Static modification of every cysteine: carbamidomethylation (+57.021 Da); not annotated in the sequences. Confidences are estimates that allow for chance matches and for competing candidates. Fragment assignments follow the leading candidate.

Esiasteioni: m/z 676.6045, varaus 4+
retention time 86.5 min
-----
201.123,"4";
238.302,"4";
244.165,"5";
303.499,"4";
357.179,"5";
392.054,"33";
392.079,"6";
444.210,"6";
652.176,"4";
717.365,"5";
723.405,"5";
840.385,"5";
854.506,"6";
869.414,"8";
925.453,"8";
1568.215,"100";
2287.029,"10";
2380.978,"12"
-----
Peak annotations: 925.453 -> y16++, 444.210 -> b4+, 854.506 -> b8+, 723.405 -> b7-H2O+, 717.365 -> y12++, 201.123 -> b2+
Likeliest peptide: SLQDIIAILGMDELSEEDRLTVSR
Posterior probability: 0.60
Competing matches: none of these (0.40)
Observed mass: 2702.389 Da

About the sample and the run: Derived from Schistosoma mansoni. The sample: material: esophageal fragment; time: adult, 45 days after mouse infection. Protease for the digest: trypsin.